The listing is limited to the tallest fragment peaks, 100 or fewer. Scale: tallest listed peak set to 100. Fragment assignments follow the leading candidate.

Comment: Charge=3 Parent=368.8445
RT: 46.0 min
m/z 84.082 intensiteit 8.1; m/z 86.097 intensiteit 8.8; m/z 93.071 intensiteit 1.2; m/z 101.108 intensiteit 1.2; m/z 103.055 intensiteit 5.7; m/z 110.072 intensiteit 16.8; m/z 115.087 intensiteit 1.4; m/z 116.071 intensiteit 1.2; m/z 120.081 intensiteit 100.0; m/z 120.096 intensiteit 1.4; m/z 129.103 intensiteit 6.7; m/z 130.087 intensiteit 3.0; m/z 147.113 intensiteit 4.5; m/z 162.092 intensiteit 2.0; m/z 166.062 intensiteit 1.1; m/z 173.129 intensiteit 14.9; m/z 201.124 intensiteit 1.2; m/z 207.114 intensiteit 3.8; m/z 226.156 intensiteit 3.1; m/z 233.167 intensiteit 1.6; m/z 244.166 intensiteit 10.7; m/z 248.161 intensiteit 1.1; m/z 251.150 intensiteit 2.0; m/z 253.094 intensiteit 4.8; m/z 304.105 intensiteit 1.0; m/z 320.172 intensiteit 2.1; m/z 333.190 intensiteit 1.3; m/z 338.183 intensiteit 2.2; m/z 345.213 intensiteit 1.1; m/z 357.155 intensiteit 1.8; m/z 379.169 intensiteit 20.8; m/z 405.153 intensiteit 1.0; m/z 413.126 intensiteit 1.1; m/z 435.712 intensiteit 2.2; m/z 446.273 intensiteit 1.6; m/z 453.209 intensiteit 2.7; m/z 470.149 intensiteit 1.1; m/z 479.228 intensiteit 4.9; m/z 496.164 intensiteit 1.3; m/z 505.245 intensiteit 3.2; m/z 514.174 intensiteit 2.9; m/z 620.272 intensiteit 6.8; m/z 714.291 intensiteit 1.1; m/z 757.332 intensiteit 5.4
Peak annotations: 147.113 -> y1; 244.166 -> y2; 345.213 -> y3; 505.245 -> y4; 620.272 -> y5; 757.332 -> y6; 379.169 -> y6(2+); 435.712 -> y7(2+); 479.228 -> y8(2+); 129.103 -> y1-H2O; 130.087 -> y1-NH3; 226.156 -> y2-H2O; 207.114 -> a2; 173.129 -> internal SL-CO; 201.124 -> internal SL; 251.150 -> internal LH; 253.094 -> internal HD; 320.172 -> internal SLH-H2O; 338.183 -> internal SLH; 413.126 -> internal HDC[+57.0215]; 453.209 -> internal SLHD; 514.174 -> internal HDC[+57.0215]T; 84.082 -> Imm-K-NH3; 86.097 -> Imm-L/I; 101.108 -> Imm-K; 110.072 -> Imm-H; 120.081 -> Imm-F
Likeliest peptide: FSLHDC[+57.0215]TPK
How sure: 0.99
Lower-ranked matches: n/a
PTMs: carbamidomethylation on C6; Formula: C48H73N13O15S; Monoisotopic mass: 1103.5070 Da; Precursor mass error: +4.2 ppm; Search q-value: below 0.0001; Stretches of unproven order: none

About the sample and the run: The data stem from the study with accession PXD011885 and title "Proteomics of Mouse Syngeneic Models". This sample is of Mus musculus origin. The sample: strain: A20; tumor type: B cell lymphoma; extract: membrane-enriched fraction. Protease used: trypsin. Mass spectrometer: Q Exactive. Fragmentation method: HCD.